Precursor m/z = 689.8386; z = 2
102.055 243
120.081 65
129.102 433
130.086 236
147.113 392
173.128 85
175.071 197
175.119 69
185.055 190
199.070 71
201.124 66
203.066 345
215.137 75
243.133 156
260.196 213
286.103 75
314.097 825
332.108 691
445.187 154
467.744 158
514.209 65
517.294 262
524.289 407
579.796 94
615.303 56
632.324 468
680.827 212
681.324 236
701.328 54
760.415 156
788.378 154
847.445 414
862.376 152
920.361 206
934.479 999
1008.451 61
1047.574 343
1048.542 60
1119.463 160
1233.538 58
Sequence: DSELSSKDEQLK - 0.99
PTMs: none
Chemical formula: C56H95N15O25
Mass error: +0.2 ppm
Share of listed intensity explained: 91%
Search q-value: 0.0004
Protein's organism: Dictyostelium discoideum
Precursor neutral mass: 1377.663 Da
Residues whose order the peaks leave open: D1-S2, E9-Q10
Labelled peaks: 147.11 y1 | 260.20 y2 | 517.29 y4 | 632.32 y5 | 760.42 y6 | 847.45 y7 | 934.48 y8 | 467.74 y8(2+) | 1047.57 y9 | 524.29 y9(2+) | 203.07 b2 | 332.11 b3 | 445.19 b4 | 862.38 b8 | 1119.46 b10 | 129.10 y1-H2O | 130.09 y1-NH3 | 615.30 y5-NH3 | 579.80 y10-H2O(2+) | 185.06 b2-H2O | 314.10 b3-H2O | 514.21 b5-H2O | 175.07 a2 | 680.83 p-H2O(2+) | 681.32 p-NH3(2+) | 173.13 LS-CO internal | 201.12 LS internal | 215.14 EL-CO internal | 243.13 EL internal | 102.06 Imm-E

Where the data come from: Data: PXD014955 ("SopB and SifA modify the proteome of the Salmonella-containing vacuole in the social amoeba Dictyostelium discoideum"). The study's record names Dictyostelium discoideum and Salmonella enterica subsp. enterica serovar Typhimurium str. 14028S. The peptides come from proteins digested with trypsin. How were the spectra acquired? On Q Exactive, using HCD.